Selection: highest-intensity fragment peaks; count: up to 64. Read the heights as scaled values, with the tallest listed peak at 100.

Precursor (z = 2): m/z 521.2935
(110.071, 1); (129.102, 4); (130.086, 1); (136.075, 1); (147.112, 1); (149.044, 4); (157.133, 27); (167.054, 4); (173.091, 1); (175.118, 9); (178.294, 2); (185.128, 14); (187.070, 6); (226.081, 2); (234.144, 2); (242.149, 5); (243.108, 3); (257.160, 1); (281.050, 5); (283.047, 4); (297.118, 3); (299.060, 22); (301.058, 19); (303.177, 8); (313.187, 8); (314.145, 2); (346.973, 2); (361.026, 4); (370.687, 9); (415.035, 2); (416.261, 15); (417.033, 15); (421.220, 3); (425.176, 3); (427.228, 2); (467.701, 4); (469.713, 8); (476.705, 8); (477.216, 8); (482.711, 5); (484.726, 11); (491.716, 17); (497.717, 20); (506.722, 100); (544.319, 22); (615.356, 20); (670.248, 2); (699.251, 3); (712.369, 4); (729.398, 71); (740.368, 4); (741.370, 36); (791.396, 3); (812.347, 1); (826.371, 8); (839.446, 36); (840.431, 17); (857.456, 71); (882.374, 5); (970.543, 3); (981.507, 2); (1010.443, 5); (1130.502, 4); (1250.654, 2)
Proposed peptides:
1. ALQNAQLQR | near certain
Modifications: none | Elemental formula: C43H76N16O14 | Calculated mass: 1040.5727 Da | Precursor mass error: -0.2 ppm | Matched intensity: 42% | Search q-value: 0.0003 | Order not fixed by the main ion series: none
Fragment annotation: 157.133: a2, 175.118: y1, 185.128: b2, 242.149: int(LQ), 243.108: int(QN), 303.177: y2, 313.187: b3, 314.145: int(QNA), 416.261: y3, 427.228: b4, 544.319: y4, 615.356: y5, 712.369: y6-NH3, 729.398: y6, 840.431: y7-NH3, 857.456: y7, 970.543: y8

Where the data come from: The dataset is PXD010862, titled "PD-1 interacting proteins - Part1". organism=Mus musculus. The sample: material: CD4+ effector T cells; extract: Strep-Tactin affinity purification of PD-1 complexes. Proteins were cut into peptides with trypsin. Run on Orbitrap Fusion Lumos. Peaks come from MaxQuant's processed lists, in which most multiply charged fragments are given as 1+.